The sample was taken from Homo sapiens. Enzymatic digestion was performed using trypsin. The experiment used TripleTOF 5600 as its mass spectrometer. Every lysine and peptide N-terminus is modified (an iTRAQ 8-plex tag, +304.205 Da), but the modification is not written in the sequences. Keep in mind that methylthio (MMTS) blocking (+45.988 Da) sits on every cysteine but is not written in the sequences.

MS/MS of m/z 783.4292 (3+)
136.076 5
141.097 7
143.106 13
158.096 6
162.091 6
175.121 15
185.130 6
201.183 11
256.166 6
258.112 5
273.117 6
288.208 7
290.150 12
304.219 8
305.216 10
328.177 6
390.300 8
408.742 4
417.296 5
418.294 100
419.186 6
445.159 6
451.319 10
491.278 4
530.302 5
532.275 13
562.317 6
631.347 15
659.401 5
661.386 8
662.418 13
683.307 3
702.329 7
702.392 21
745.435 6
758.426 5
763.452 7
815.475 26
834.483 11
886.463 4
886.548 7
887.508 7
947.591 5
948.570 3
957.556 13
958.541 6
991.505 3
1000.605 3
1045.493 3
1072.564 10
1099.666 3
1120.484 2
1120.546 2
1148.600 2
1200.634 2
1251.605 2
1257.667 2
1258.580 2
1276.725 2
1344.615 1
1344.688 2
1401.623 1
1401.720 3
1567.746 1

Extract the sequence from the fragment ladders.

With m/z 783.4292 and charge 3+, the precursor has a neutral mass of 2347.266 Da.

The y ions, taken from the C-terminus, build up from water plus a proton (19.018):
y1 175.121: +156.103 = R
y2 290.150: +115.029 = D
y3 419.186: +129.036 = E
y4 532.275: +113.089 = L/I
y5 631.347: +99.072 = V
y6 702.392: +71.045 = A
y7 815.475: +113.083 = L/I
y9 957.556: +142.081 = a mass that would fit A + A
y10 1072.564: +115.008 = D
y11 1200.634: +128.070 = Q
y12 1257.667: +57.033 = G
y13 1344.688: +87.021 = S
y14 1401.720: +57.032 = G
End of the y ladder to MH+: 946.55 = residues not identified by this step

Take a proton (1.007) as the start and read the b series from the N-terminus:
b1 418.294: +417.287 = L/I with the terminal +304.21
b3 662.418: +244.124 = a gap that could be F + P, or L/I + M
b4 763.452: +101.034 = T
b6 947.591: +184.139 = a gap that could be A + L/I
b ion 1276.725: +329.134 = residues not identified by this step

Combined: L(244.124 Da)T(184.139 Da)GSGQD(142.081 Da)LAVLEDR. These steps give only the mass of each gap. L is written for L/I.

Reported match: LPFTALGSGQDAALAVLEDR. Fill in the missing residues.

PF weighs 244.121, for the gap of 244.124.
AL weighs 184.121, for the gap of 184.139.
AA weighs 142.074, for the gap of 142.081.
Total: 2347.269 Da calculated, 2347.266 Da from the precursor.

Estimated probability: 99%
Peak identities: 158.096 (y(1)-NH3); 175.121 (y(1)); 185.130 (int(AL)); 256.166 (int(AAL)); 258.112 (int(DAA)); 273.117 (y(2)-NH3); 290.150 (y(2)); 305.216 (whole tag); 390.300 (a(1)); 418.294 (b(1)); 419.186 (y(3)); 530.302 (int(PFTAL)); 532.275 (y(4)); 631.347 (y(5)); 662.418 (b(3)); 702.392 (y(6)); 763.452 (b(4)); 815.475 (y(7)); 947.591 (b(6)); 957.556 (y(9)); 1072.564 (y(10)); 1200.634 (y(11)); 1257.667 (y(12)); 1276.725 (b(10)); 1344.688 (y(13)); 1401.720 (y(14))